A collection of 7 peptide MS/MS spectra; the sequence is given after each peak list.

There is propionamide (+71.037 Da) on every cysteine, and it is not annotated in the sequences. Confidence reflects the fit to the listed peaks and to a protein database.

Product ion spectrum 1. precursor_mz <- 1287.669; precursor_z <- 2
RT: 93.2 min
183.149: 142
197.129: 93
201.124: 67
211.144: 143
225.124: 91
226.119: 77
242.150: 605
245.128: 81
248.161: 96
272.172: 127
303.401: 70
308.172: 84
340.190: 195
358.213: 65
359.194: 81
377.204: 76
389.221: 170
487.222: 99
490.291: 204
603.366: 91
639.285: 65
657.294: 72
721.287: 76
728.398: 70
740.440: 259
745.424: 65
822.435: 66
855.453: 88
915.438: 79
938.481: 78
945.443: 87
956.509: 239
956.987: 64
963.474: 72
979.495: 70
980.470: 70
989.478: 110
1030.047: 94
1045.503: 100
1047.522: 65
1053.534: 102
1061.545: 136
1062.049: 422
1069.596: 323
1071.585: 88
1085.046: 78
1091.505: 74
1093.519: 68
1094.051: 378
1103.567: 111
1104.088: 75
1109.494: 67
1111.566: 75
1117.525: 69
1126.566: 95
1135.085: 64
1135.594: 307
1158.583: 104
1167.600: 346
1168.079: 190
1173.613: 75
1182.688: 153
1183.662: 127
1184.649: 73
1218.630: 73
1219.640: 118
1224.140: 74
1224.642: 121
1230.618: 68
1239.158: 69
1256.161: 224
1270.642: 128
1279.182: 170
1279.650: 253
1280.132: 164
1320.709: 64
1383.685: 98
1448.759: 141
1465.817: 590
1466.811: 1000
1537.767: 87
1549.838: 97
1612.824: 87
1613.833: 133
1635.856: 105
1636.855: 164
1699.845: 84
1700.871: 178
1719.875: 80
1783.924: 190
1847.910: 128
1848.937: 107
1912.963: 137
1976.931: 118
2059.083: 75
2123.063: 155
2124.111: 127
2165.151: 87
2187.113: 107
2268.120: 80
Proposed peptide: IQFPIEM(+15.99)SM(+15.99)PWILTDHILETK
Probability: 90%
Modifications: oxidation on M7 and oxidation on M9 | Formula: C118H184N26O34S2 | Theoretical neutral mass: 2573.2910 Da | Bond coverage: 15 of 20
Fragment assignments: y2 = 248.161 | y3 = 377.204 | y4 = 490.291 | y5 = 603.366 | y6 = 740.440 | y7 = 855.453 | y8 = 956.509 | y9 = 1069.596 | y10 = 1182.688 | y12 = 1465.817 | y13 = 1612.824 | y14 = 1699.845 | b2 = 242.150 | b3 = 389.221 | b6 = 728.398 | b9 = 1109.494 | b14 = 1719.875 | y3-H2O = 359.194 | y8-H2O = 938.481 | y12-NH3 = 1448.759 | y15-NH3++ = 915.438 | y18-NH3++ = 1085.046 | y19-NH3++ = 1158.583 | b2-NH3 = 225.124 | b8-NH3 = 945.443 | b9-CH4SO = 1045.503 | b9-H2O = 1091.505 | int(PIE) = 340.190 | int(FPI) = 358.213 | int(PIEM(+15.99)) = 487.222 | int(PIEM(+15.99)SM(+15.99)) = 721.287 | y12 13C = 1466.811 | y13 13C = 1613.833

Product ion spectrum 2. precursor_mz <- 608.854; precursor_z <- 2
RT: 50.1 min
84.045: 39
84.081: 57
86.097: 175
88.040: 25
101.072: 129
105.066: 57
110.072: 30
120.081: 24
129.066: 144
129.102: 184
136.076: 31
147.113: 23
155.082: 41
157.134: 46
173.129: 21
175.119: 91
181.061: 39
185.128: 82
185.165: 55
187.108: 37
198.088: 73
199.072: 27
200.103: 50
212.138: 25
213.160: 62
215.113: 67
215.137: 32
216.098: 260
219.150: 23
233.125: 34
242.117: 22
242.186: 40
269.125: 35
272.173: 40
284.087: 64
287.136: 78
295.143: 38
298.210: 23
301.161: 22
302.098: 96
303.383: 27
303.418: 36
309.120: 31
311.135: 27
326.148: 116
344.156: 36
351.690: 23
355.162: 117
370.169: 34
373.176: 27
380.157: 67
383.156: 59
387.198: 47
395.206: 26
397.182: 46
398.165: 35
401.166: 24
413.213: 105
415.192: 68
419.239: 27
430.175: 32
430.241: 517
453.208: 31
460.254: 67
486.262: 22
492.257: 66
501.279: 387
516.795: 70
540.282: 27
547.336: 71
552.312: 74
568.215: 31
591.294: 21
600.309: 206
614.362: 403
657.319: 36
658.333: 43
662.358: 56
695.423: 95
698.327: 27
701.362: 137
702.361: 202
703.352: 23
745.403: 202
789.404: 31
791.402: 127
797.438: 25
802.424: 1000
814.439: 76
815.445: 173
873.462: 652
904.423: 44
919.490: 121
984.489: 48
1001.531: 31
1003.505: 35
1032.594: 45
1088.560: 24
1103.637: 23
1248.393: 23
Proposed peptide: LALKEDKFPR
Probability: 90%
Modifications: none | Formula: C56H93N15O15 | Theoretical neutral mass: 1215.6976 Da | Bond coverage: 9 of 9 | Protein's organism: Homo sapiens
Fragment assignments: y1 = 175.119 | y2 = 272.173 | y3 = 419.239 | y4 = 547.336 | y5 = 662.358 | y6 = 791.402 | y7 = 919.490 | y7++ = 460.254 | y8 = 1032.594 | y8++ = 516.795 | y9 = 1103.637 | y9++ = 552.312 | b2 = 185.128 | b3 = 298.210 | y6-H2O++ = 387.198 | a2 = 157.134 | immonium E-H2O = 84.045 | immonium K-NH3 = 84.081 | immonium L/I = 86.097 | immonium D = 88.040 | immonium F = 120.081

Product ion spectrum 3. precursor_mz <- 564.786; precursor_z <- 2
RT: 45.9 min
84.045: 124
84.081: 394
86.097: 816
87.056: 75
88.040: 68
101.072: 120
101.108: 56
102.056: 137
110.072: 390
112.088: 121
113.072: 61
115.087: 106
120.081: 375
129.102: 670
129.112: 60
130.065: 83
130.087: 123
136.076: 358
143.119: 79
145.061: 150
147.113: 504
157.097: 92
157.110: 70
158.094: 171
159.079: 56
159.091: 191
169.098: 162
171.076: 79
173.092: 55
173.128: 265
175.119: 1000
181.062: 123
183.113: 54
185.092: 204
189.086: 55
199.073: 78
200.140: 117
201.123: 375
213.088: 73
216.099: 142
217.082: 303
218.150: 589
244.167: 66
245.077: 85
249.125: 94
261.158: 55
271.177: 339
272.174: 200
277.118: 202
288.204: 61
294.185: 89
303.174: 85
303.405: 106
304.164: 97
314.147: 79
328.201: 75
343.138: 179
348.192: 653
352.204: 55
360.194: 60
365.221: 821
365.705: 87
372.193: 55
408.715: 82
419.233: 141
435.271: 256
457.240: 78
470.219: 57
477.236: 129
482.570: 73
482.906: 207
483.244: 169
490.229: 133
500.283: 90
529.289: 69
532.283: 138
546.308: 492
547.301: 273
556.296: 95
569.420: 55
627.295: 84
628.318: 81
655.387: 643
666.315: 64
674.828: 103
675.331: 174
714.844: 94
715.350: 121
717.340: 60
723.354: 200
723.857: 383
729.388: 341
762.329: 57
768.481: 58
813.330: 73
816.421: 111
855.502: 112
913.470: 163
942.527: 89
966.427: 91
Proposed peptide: SGAPSPGEASLR
Probability: 99%
Modifications: none | Formula: C46H77N15O18 | Theoretical neutral mass: 1127.5571 Da | Bond coverage: 6 of 11 | Protein's organism: Homo sapiens
Fragment assignments: y1 = 175.119 | y2 = 288.204 | y7 = 729.388 | y8 = 816.421 | y8++ = 408.715 | y9 = 913.470 | y9++ = 457.240 | b2 = 145.061 | b3 = 216.099 | y1-H2O = 157.110 | y1-NH3 = 158.094 | y2-NH3 = 271.177 | immonium E-H2O = 84.045 | immonium L/I = 86.097 | immonium E = 102.056 | immonium R-NH3 = 112.088 | immonium R = 129.112

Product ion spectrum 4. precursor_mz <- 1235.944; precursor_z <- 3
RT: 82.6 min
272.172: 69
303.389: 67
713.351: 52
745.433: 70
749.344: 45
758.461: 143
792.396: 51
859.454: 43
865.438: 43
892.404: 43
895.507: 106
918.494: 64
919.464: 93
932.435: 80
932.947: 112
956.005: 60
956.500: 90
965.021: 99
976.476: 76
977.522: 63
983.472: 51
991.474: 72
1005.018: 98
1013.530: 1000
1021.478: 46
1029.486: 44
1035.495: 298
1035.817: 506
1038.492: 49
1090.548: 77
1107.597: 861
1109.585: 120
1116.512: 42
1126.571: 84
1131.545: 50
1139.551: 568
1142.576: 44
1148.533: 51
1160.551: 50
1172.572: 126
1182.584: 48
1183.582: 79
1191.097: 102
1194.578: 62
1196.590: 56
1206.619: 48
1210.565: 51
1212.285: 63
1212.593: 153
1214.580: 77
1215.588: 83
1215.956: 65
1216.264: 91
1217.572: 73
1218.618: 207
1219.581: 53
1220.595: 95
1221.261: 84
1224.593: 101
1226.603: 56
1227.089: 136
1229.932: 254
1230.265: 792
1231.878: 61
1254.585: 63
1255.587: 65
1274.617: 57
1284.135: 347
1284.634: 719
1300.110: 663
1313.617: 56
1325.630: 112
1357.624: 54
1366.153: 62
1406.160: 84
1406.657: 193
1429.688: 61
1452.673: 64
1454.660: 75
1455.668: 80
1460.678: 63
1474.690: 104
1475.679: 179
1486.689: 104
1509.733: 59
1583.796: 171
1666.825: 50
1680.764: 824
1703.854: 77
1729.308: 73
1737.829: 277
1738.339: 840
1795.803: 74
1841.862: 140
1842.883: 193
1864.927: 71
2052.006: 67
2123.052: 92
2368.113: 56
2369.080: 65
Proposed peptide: LLLFDRHPDGVASVSFRDPEEADYCIQTLDGR
Probability: 90%
Modifications: only the fixed ones | Formula: C162H249N45O53S | Theoretical neutral mass: 3704.7893 Da | Bond coverage: 14 of 31 | Protein's organism: Homo sapiens
Fragment assignments: y8 = 976.476 | y9 = 1139.551 | y10 = 1254.585 | y11 = 1325.630 | y12 = 1454.660 | y14 = 1680.764 | y15 = 1795.803 | y23++ = 1300.110 | y24++ = 1357.624 | y25++ = 1406.160 | y26++ = 1474.690 | y30+++ = 1160.551 | b6 = 758.461 | b7 = 895.507 | b9 = 1107.597 | b17++ = 956.005 | b18++ = 1013.530 | b20++ = 1126.571 | b21++ = 1191.097 | b22++ = 1226.603 | b23++ = 1284.135 | b25++ = 1452.673 | b30++ = 1737.829 | b9-NH3 = 1090.548 | b18-NH3++ = 1005.018 | b21-NH3++ = 1182.584 | b30-NH3++ = 1729.308 | p-H2O+++ = 1229.932 | p-NH3+++ = 1230.265 | b17++ 13C = 956.500 | y10 13C = 1255.587 | b23++ 13C = 1284.634 | y25++ 13C = 1406.657 | y12 13C = 1455.668 | b30++ 13C = 1738.339

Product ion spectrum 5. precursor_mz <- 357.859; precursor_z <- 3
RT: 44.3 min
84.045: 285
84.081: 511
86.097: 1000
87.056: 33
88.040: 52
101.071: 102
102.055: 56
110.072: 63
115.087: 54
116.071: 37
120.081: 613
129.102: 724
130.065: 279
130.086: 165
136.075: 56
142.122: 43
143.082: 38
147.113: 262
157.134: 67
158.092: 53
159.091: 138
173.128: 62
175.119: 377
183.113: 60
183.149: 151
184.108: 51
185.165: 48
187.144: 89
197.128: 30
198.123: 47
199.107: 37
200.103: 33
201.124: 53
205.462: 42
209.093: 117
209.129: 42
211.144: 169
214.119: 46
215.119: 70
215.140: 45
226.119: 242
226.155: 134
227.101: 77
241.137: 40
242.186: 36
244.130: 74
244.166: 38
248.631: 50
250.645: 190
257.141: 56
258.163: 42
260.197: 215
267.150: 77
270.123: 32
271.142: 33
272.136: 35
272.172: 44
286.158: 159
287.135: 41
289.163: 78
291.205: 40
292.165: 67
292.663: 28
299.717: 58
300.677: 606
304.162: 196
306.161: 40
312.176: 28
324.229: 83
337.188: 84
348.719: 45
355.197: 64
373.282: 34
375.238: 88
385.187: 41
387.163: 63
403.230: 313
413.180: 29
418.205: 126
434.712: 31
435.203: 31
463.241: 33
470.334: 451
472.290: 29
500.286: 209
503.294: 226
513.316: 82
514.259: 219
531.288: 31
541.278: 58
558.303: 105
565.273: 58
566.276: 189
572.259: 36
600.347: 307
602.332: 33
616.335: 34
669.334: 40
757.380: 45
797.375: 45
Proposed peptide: KPEWQVER
Probability: 99%
Modifications: none | Formula: C48H74N14O14 | Theoretical neutral mass: 1070.5509 Da | Bond coverage: 6 of 7 | Protein's organism: Homo sapiens
Fragment assignments: y1 = 175.119 | y2 = 304.162 | y3 = 403.230 | y4 = 531.288 | b2 = 226.155 | b3 = 355.197 | b4 = 541.278 | b4++ = 271.142 | b5 = 669.334 | y1-NH3 = 158.092 | y2-NH3 = 287.135 | y4-NH3 = 514.259 | y4-H2O++ = 257.141 | b2-NH3 = 209.129 | b3-H2O = 337.188 | immonium E-H2O = 84.045 | immonium K-NH3 = 84.081 | immonium Q = 101.071 | immonium E = 102.055 | immonium W = 159.091

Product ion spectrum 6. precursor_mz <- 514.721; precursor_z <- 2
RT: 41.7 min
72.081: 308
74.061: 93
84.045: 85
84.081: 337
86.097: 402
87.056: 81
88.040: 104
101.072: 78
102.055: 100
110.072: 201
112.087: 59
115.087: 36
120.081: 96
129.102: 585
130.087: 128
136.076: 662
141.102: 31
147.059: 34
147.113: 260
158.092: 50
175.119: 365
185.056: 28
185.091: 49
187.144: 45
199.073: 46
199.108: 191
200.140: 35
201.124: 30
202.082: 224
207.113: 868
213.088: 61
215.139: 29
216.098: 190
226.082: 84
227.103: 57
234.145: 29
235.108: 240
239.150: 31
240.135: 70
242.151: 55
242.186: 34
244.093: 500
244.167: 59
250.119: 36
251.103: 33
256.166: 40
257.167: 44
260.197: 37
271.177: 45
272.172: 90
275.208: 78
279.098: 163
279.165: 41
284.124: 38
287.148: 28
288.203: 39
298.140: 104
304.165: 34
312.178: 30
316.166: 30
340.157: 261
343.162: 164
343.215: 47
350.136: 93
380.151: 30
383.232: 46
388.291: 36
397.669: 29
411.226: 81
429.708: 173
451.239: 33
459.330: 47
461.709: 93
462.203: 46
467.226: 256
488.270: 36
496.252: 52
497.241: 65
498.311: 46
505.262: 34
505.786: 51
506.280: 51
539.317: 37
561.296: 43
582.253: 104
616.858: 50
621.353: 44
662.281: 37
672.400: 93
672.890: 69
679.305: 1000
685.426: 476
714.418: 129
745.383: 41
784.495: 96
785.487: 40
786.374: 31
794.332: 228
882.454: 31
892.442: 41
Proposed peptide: AYDPDYER
Probability: 99%
Modifications: none | Formula: C45H61N11O17 | Theoretical neutral mass: 1027.4247 Da | Bond coverage: 6 of 7 | Protein's organism: Homo sapiens
Fragment assignments: y1 = 175.119 | y2 = 304.165 | y3 = 467.226 | y4 = 582.253 | y5 = 679.305 | y5++ = 340.157 | y6 = 794.332 | y6++ = 397.669 | b2 = 235.108 | b3 = 350.136 | y1-NH3 = 158.092 | y5-NH3 = 662.281 | a2 = 207.113 | immonium E-H2O = 84.045 | immonium D = 88.040 | immonium E = 102.055 | immonium R-NH3 = 112.087 | immonium Y = 136.076

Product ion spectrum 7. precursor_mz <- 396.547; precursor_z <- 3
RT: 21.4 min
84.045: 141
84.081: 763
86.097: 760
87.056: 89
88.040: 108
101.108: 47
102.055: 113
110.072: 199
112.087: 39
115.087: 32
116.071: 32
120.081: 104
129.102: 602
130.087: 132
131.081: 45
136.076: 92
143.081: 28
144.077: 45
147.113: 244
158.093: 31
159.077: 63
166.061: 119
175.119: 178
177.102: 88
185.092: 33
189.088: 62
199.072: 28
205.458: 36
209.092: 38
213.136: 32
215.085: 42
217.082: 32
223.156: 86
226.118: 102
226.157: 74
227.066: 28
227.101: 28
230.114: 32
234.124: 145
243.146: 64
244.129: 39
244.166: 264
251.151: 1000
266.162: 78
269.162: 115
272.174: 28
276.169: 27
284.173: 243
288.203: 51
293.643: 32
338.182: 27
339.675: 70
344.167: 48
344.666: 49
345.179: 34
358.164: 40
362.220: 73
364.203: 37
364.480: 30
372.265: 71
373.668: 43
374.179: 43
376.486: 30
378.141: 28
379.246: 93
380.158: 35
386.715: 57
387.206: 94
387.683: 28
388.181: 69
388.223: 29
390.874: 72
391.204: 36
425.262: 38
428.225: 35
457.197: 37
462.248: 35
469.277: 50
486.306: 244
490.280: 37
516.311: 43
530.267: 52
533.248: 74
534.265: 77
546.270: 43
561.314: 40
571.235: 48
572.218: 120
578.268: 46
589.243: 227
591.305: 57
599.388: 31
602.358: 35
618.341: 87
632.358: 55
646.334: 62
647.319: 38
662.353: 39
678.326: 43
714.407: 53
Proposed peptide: KDTEDINKPK
Probability: 99%
Modifications: none | Formula: C50H86N14O19 | Theoretical neutral mass: 1186.6194 Da | Bond coverage: 9 of 9 | Protein's organism: Homo sapiens
Fragment assignments: y1 = 147.113 | y2 = 244.166 | y3 = 372.265 | y4 = 486.306 | y5 = 599.388 | y6 = 714.407 | y9++ = 530.267 | b2 = 244.129 | b3 = 345.179 | b5 = 589.243 | y1-H2O = 129.102 | y1-NH3 = 130.087 | y2-H2O = 226.157 | y4-NH3 = 469.277 | b2-H2O = 226.118 | b2-NH3 = 227.101 | b4-NH3 = 457.197 | b5-H2O = 571.235 | b5-NH3 = 572.218 | a1 = 101.108 | p-NH3+++ = 390.874 | immonium E-H2O = 84.045 | immonium K-NH3 = 84.081 | immonium L/I = 86.097 | immonium N = 87.056 | immonium D = 88.040 | immonium E = 102.055

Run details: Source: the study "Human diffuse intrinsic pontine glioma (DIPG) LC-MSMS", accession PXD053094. Species sampled: Homo sapiens. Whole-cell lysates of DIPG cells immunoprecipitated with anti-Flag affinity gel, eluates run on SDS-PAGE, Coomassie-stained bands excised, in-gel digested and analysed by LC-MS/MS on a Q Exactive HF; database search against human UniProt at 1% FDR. Recorded for this sample: material: anti-Flag immunoprecipitate from whole-cell lysate; extract: Flag affinity pull-down, SDS-PAGE gel bands. Enzymatic digestion was performed using trypsin. MS instrument: Q Exactive HF | fragmentation: HCD.